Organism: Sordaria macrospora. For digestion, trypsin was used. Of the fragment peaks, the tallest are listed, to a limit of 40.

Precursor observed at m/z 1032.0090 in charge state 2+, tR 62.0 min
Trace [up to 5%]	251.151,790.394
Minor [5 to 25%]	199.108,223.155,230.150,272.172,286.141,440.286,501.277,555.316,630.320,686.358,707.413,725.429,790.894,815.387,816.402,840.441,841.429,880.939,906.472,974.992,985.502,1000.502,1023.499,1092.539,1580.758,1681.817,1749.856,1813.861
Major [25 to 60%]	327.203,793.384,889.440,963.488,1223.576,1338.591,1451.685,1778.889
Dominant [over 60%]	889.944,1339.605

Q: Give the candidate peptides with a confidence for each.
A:
1) DGIPTKIDMEGIYEGTAPR, probability 99%

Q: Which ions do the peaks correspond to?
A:
1451.685	y13
327.203	PTK internal
1338.591	y12
963.488	y9
1223.576	y11
793.384	y7
889.440	y16^2+
1092.539	y10
501.277	y5
1023.499	prec-NH3^2+
725.429	b7
555.316	PTKID internal
880.939	y16-NH3^2+
199.108	PT internal
440.286	IPTK internal
286.141	b3
840.441	b8
707.413	b7-H2O
272.172	y2
630.320	y6
686.358	PTKIDM internal
906.472	y8
230.150	TK internal
790.394	y14^2+

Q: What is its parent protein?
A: Coronin (SMACR_02227, A0A8S8ZN49), residues 386 to 404.

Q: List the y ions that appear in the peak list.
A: y2, y5, y6, y7, y8, y9, y10, y11, y12, y13, y14 and y16.

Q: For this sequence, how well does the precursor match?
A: The calculated value is m/z 1032.0093, and the resulting error is -0.3 ppm.

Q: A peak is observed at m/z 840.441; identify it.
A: For m/z 840.441, the assignment is b8: the first 8 residues (DGIPTKID), charge 1+.